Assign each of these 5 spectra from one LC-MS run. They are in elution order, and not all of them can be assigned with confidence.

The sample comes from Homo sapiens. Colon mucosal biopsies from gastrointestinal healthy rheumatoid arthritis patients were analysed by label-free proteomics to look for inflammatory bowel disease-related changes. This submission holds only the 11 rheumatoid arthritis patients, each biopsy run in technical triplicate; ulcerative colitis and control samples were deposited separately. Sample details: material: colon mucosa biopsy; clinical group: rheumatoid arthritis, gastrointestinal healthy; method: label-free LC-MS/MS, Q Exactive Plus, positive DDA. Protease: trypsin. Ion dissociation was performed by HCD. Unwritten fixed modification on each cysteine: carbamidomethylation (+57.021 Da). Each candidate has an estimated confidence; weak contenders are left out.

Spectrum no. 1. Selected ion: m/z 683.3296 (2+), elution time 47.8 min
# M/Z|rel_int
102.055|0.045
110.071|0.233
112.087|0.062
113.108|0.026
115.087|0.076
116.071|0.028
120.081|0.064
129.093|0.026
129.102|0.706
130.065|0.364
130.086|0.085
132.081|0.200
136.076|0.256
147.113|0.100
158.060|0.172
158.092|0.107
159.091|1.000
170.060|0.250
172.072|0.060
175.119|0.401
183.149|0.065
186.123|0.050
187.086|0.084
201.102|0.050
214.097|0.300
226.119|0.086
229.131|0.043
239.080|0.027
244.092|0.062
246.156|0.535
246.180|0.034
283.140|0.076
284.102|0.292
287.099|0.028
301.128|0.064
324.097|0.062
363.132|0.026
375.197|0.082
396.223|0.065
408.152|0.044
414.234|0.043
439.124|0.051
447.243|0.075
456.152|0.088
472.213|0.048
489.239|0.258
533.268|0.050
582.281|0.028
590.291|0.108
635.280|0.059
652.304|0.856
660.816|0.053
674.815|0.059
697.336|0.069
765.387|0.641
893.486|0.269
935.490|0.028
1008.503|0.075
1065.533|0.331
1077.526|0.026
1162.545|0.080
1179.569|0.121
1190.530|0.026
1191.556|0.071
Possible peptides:
1. WNGDKLYNEAR 0.99
Ions assigned: 102.055 immonium E; 112.087 immonium R-NH3; 136.076 immonium Y; 158.092 y1-NH3; 159.091 immonium W; 172.072 NG internal; 175.119 y1; 229.131 y2-NH3; 244.092 NE internal; 246.156 y2; 284.102 b2-NH3; 287.099 NGD internal; 301.128 b2; 375.197 y3; 414.234 GDKL internal; 447.243 y7(2+); 456.152 b4-NH3; 472.213 y4-NH3; 489.239 y4; 533.268 y9(2+); 590.291 y10(2+); 635.280 y5-NH3; 652.304 y5; 674.815 parent-NH3(2+); 697.336 b6-NH3; 765.387 y6; 893.486 y7; 1008.503 y8; 1065.533 y9; 1162.545 y10-NH3; 1179.569 y10; 1191.556 b10

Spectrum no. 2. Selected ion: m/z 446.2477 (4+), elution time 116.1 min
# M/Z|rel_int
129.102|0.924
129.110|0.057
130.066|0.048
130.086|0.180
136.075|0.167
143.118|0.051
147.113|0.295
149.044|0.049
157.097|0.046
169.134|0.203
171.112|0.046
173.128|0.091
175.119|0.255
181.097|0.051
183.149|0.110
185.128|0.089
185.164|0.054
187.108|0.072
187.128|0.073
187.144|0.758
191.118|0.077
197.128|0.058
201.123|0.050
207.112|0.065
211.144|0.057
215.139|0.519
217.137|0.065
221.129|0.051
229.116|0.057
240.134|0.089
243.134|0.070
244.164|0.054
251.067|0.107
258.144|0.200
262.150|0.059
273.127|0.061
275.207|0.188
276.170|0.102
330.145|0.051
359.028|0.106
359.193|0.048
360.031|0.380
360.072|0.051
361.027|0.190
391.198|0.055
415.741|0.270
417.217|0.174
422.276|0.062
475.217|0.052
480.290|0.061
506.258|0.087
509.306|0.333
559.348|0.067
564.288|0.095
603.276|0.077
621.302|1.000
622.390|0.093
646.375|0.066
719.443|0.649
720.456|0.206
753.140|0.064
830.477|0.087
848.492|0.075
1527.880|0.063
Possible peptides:
1. KETFDVTLEPLSFKK 0.99
Ions assigned: 129.102 y1-H2O; 130.086 y1-NH3; 147.113 y1; 240.134 b2-H2O; 258.144 b2; 275.207 y2; 359.193 b3; 415.741 y7-H2O(2+); 422.276 y3; 506.258 b4; 509.306 y4; 603.276 b5-H2O; 622.390 y5; 719.443 y6; 830.477 y7-H2O; 848.492 y7

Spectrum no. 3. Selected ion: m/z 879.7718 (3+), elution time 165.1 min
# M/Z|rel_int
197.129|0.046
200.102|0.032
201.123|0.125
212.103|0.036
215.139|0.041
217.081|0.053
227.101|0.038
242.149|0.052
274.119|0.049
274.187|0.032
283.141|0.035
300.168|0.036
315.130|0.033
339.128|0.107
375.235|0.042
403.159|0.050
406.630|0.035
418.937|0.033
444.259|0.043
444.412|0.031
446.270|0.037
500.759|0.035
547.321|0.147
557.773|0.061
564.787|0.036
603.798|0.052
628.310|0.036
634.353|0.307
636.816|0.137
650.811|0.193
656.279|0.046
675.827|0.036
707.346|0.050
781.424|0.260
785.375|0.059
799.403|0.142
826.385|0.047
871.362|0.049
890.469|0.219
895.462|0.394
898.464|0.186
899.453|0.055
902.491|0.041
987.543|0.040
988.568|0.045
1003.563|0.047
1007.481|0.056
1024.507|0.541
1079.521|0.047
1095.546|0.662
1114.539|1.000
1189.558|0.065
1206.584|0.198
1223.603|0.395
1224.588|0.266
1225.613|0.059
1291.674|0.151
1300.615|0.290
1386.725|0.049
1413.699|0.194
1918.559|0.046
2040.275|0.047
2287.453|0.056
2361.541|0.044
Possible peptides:
1. LSSRPEEVTDWLQAENFSTATVR selected as M+1 0.90
Ions assigned: 200.102 QA internal; 201.123 b2; 217.081 TD internal; 227.101 PE internal; 242.149 LQ internal; 274.187 y2; 300.168 WL internal; 315.130 AEN internal; 375.235 y3; 403.159 TDW internal; 444.259 b4; 446.270 y4; 547.321 y5; 557.773 b10(2+); 603.798 y11-NH3(2+); 634.353 y6; 650.811 b11(2+); 707.346 b12(2+); 781.424 y7; 799.403 b7; 895.462 y8; 898.464 b8; 1007.481 y9-NH3; 1024.507 y9; 1095.546 y10; 1114.539 b10; 1206.584 y11-NH3; 1223.603 y11; 1300.615 b11; 1413.699 b12

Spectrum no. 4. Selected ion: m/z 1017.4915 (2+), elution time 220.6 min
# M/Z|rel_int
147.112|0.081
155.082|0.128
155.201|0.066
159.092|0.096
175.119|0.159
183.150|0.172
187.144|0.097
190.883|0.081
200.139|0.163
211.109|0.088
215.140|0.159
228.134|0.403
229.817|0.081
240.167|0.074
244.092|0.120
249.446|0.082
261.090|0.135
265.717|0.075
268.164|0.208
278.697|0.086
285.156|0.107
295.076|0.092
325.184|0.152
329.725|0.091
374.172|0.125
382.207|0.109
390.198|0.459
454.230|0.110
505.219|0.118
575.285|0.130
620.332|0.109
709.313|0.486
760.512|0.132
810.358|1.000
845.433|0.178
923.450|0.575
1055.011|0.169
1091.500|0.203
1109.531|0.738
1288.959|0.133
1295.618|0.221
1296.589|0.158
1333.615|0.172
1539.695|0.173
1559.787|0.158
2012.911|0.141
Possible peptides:
1. NLGPINEWWITGFDGGEK selected as M+1 0.75
2. NLGPIN[+0.9840]EWWITGFDGGEK 0.10
Deamidation and a 13C precursor both add about 1 Da.
Ions assigned (top candidate): 147.112 y1; 155.082 GP internal; 159.092 immonium W; 187.144 IT-CO internal; 200.139 a2; 211.109 b2-NH3; 215.140 IT internal; 228.134 b2; 244.092 NE internal; 268.164 LGP internal; 285.156 b3; 325.184 PIN internal; 382.207 b4; 390.198 y4; 454.230 PINE internal; 505.219 y5; 709.313 y7; 810.358 y8; 923.450 y9; 1091.500 y10-H2O; 1109.531 y10; 1295.618 y11

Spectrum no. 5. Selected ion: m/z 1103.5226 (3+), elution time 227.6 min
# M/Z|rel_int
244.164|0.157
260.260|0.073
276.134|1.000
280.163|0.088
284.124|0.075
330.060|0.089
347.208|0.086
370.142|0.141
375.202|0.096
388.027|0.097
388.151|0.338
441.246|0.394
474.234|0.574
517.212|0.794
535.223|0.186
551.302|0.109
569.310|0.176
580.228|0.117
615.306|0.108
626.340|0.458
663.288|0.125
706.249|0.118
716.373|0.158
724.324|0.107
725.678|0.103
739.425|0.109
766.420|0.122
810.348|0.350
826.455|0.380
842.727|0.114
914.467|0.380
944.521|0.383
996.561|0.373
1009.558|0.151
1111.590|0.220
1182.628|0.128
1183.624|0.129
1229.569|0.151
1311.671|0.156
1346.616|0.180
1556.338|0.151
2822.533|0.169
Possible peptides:
1. GFAVLEYETAEMAEEAQQQ[+0.9840]ADGLSLGGSHLR 0.75
2. GFAVLEYETAEMAEEAQQQADGLSLGGSHLR selected as M+1 0.10
Deamidation and a 13C precursor both add about 1 Da.
Ions assigned (top candidate): 276.134 b3; 347.208 a4; 375.202 b4; 551.302 y5-H2O; 626.340 y6; 739.425 y7; 826.455 y8; 996.561 y10; 1111.590 y11; 1182.628 y12; 1183.624 y12+i; 1311.671 y13; 1346.616 y25(2+)